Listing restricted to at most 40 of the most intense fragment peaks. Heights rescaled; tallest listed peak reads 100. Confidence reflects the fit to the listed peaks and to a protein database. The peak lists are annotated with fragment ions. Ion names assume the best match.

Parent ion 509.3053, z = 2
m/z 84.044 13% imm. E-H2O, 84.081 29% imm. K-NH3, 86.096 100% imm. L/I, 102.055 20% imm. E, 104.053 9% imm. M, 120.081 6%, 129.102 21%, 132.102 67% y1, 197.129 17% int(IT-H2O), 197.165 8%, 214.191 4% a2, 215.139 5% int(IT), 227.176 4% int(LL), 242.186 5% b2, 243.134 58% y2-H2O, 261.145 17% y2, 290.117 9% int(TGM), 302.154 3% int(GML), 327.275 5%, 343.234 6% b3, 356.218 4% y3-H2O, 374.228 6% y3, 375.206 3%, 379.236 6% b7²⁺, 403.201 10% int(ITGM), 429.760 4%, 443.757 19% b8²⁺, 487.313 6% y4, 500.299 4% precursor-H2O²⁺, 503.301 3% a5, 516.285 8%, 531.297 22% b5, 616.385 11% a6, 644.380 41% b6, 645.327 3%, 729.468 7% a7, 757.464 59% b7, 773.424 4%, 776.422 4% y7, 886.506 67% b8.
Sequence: KITGMLLEI
Certainty: 50%
Could also be: KITGMLLEL [50%]
Leucine and isoleucine cannot be told apart here.

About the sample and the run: The sample derives from Homo sapiens. Conditions of this sample: run type: fraction series; strain: SK-N-MC expressing HLA-A*02:01; material: cells; health: Ewing sarcoma; treatment: interferon gamma; dose: 100 IU/mL; time: 24 h; extract: HLA class I peptides (bb7.2 immunoprecipitation); fraction: 5. Enzyme: none (no digestion step). Instrument = Orbitrap Fusion; fragmentation = HCD.